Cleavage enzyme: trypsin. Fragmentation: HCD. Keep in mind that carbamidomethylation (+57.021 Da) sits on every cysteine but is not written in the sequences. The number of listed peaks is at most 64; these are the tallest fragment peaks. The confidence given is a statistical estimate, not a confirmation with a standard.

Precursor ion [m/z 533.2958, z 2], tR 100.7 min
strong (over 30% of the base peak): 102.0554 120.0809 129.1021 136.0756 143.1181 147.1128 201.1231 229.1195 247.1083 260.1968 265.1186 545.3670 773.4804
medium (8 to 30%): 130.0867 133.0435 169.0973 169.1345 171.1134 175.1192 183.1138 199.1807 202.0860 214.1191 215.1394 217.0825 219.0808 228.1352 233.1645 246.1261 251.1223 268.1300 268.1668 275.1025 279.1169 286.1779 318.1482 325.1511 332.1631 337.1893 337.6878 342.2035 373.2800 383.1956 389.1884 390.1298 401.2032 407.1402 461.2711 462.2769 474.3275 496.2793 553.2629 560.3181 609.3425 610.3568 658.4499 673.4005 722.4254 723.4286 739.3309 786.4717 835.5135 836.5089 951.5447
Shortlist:
#1 EYDLATILK: 99%
Modifications: none
Molecular formula: C49H80N10O16
Matched intensity: 41%
Bonds covered: 7 of 8
Measured neutral mass: 1064.577 Da
Order taken from the database: E1-Y2
Peak annotations:
147.1128: y1 +K
260.1968: y2 +L
373.2800: y3 +I
474.3275: y4 +T
545.3670: y5 +A
658.4499: y6 +L
773.4804: y7 +D
129.1021: y1-H2O
130.0867: y1-NH3
275.1025: b2-H2O
390.1298: b3-H2O
102.0554: a1
265.1186: a2
268.1668: internal-LAT-H2O
286.1779: internal-LAT
401.2032: internal-DLAT
136.0756: imm Y